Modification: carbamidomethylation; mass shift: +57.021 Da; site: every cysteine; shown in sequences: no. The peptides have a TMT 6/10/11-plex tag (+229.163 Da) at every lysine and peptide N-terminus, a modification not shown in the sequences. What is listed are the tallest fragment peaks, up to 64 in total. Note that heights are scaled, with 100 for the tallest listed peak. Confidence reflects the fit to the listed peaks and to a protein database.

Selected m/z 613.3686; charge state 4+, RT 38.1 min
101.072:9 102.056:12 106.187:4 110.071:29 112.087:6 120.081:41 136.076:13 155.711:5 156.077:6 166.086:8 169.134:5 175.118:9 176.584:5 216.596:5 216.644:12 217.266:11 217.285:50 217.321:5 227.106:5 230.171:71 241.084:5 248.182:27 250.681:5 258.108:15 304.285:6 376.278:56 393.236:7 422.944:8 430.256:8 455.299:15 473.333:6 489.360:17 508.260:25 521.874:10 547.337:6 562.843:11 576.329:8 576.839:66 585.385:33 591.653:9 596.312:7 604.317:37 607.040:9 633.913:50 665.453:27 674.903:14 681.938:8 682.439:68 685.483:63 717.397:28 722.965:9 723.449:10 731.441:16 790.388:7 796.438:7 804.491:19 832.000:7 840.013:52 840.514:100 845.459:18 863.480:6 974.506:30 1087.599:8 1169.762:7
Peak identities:
376.278: y1 +K
489.360: y2 +L
1169.762: y6
585.385: y6^2
633.913: y7^2 +P
422.944: y7^3
682.439: y8^2 +P
455.299: y8^3
604.317: b4
717.397: b5 +I
845.459: b6 +Q
974.506: b7 +E
1087.599: b8 +L
101.072: imm. Q
102.056: imm. E
230.171: tag ion
Best hit: GTSEIQELPPPEKPLK, confident
Modified residues: only the fixed ones; Calculated monoisotopic mass: 2449.4401 Da; Precursor mass error: +2.1 ppm; Explained intensity: 37%; Protein match: Ring finger protein 25 (Rnf25, A0ABK0LA20); Location: 361-376; Observed mass: 2449.445 Da; Order not fixed by the main ion series: G1-E4, P11-P14

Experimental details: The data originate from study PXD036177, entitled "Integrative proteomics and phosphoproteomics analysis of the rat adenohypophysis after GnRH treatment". Species sampled: Rattus norvegicus. The sample: material: adenohypophysis; multiplexed conditions: negative control and GnRH (gonadorelin) treated. Protease for the digest: trypsin. Fragmentation was carried out by HCD, with Q Exactive HF as the instrument.